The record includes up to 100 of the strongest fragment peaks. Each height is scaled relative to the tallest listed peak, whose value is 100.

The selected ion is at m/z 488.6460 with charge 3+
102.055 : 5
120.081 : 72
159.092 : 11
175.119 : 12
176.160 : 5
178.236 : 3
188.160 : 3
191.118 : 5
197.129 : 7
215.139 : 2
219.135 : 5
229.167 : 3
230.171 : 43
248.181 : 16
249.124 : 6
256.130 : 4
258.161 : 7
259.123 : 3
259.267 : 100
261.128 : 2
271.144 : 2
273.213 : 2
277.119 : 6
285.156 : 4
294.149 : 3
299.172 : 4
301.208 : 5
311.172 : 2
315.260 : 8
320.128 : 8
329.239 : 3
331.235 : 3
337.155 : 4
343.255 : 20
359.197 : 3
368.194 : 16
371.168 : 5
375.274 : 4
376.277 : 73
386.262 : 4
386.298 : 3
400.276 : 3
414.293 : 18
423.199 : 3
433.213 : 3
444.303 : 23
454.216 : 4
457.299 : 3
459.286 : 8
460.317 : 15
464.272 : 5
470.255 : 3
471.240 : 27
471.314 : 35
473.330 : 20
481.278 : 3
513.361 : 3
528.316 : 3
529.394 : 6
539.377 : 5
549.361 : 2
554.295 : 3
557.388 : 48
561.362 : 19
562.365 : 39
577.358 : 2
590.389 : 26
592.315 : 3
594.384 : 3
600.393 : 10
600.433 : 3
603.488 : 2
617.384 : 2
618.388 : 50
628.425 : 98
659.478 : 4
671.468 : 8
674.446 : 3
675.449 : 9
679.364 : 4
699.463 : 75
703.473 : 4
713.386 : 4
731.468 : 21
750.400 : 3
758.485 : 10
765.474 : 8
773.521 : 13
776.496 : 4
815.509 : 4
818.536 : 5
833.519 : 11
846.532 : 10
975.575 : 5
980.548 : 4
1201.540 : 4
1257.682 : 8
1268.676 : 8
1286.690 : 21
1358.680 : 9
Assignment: [+229.1629]-LTLAAFELK[+229.1629] (99%)
Modifications: a TMT 6/10/11-plex tag on the N-terminus and a TMT 6/10/11-plex tag on K9; Calculated mass: 1462.9165 Da; Matched intensity: 42%; Backbone bonds with an ion: 8 of 8; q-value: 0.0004; Protein: Uncharacterized HTH-type transcriptional regulator YdeE (ydeE, P96662); Protein positions: 59-67; Measured neutral mass: 1462.916 Da
Assigned peaks:
376.277,y1
765.474,y4
343.255,b1
444.303,b2
557.388,b3
628.425,b4
699.463,b5
846.532,b6
975.575,b7
600.393,y3-18
539.377,b3-18
315.260,a1
529.394,a3
600.433,a4
671.468,a5
818.536,a6
102.055,imm E
120.081,imm F
230.171,tag ion

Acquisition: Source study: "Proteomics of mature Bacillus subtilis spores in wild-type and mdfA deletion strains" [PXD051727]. The sample material stems from Bacillus subtilis PY79. The sample: strain: PY79; material: mature spores; extract: high pH reversed-phase peptide fraction; fraction: 7. Protein digestion was performed with trypsin. The instrument in this experiment was Orbitrap Fusion.